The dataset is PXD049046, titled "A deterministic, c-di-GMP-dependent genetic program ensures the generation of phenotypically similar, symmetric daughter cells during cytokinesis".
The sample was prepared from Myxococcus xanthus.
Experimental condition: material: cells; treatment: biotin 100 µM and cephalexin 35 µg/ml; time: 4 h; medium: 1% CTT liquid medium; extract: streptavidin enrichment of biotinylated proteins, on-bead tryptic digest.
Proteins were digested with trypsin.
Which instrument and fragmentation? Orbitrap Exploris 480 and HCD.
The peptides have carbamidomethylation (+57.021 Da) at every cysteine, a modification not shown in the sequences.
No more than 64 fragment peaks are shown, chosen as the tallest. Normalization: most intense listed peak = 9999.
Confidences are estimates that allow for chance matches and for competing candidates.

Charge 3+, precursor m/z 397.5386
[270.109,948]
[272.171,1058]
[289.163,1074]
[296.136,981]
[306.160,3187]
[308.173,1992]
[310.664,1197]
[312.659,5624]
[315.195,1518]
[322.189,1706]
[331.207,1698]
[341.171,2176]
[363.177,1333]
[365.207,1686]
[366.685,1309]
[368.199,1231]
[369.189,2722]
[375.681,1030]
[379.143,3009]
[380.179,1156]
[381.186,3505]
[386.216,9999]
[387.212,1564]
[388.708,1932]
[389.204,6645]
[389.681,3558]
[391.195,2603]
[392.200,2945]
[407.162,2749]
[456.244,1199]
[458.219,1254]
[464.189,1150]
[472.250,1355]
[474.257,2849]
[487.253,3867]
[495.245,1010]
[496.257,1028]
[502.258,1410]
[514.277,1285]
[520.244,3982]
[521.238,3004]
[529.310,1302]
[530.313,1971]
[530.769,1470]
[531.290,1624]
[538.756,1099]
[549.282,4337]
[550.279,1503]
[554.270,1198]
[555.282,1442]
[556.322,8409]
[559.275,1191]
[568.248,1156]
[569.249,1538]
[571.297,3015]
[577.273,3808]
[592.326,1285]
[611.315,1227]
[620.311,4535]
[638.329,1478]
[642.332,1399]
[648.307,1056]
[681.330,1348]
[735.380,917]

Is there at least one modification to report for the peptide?
Modifications to report: none.

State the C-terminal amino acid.
It is arginine (R).

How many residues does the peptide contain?
The peptide is 12 residues long.

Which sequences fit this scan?
AHTAPAAGQPNR, 99%

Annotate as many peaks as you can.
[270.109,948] n/a
[272.171,1058] n/a
[289.163,1074] y(2)
[296.136,981] n/a
[306.160,3187] n/a
[308.173,1992] n/a
[310.664,1197] b(7)²⁺
[312.659,5624] n/a
[315.195,1518] n/a
[322.189,1706] n/a
[331.207,1698] n/a
[341.171,2176] n/a
[363.177,1333] b(4)-H2O
[365.207,1686] n/a
[366.685,1309] n/a
[368.199,1231] n/a
[369.189,2722] y(3)-NH3
[375.681,1030] n/a
[379.143,3009] n/a
[380.179,1156] n/a
[381.186,3505] b(4)
[386.216,9999] y(3)
[387.212,1564] n/a
[388.708,1932] n/a
[389.204,6645] n/a
[389.681,3558] n/a
[391.195,2603] n/a
[392.200,2945] n/a
[407.162,2749] n/a
[456.244,1199] n/a
[458.219,1254] n/a
[464.189,1150] n/a
[472.250,1355] n/a
[474.257,2849] n/a
[487.253,3867] n/a
[495.245,1010] n/a
[496.257,1028] n/a
[502.258,1410] n/a
[514.277,1285] y(4)
[520.244,3982] n/a
[521.238,3004] n/a
[529.310,1302] n/a
[530.313,1971] n/a
[530.769,1470] n/a
[531.290,1624] n/a
[538.756,1099] n/a
[549.282,4337] b(6)
[550.279,1503] n/a
[554.270,1198] y(5)-NH3
[555.282,1442] n/a
[556.322,8409] n/a
[559.275,1191] n/a
[568.248,1156] n/a
[569.249,1538] n/a
[571.297,3015] y(5)
[577.273,3808] n/a
[592.326,1285] a(7)
[611.315,1227] n/a
[620.311,4535] b(7)
[638.329,1478] n/a
[642.332,1399] y(6)
[648.307,1056] n/a
[681.330,1348] n/a
[735.380,917] n/a

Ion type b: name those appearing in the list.
b4, b6 and b7.